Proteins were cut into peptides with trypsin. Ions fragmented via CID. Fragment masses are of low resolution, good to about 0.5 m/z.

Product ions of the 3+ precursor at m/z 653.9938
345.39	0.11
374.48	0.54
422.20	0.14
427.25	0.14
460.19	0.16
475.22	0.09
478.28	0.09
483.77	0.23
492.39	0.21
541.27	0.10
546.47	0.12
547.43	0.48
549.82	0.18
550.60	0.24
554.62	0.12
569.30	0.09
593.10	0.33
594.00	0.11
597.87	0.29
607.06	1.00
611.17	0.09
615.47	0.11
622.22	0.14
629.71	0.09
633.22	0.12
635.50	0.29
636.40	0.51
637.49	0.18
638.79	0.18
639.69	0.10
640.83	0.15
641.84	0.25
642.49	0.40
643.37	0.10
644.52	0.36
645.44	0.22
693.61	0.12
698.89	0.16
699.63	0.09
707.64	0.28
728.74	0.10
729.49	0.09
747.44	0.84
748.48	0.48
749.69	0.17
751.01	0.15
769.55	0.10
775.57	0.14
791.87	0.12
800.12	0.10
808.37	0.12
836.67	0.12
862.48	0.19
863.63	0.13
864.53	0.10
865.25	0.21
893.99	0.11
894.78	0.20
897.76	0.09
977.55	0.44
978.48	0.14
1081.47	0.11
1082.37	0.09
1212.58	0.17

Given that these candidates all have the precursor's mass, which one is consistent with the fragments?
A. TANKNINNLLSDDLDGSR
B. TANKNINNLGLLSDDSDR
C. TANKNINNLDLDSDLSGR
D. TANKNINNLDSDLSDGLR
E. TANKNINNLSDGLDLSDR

TANKNINNLDSDLSDGLR, option D.

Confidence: near certain, 99%
Peak annotations: 345.39 y3+, 460.19 y4+, 492.39 b9++, 547.43 y5+, 549.82 b10++, 593.10 b11++, 642.49 b6+, 643.37 b6+ 13C, 707.64 b13++ or y13-H2O++, 751.01 b14++, 775.57 y7+, 862.48 y8+, 863.63 y8+ 13C, 894.78 y16++, 977.55 y9+, 978.48 y9+ 13C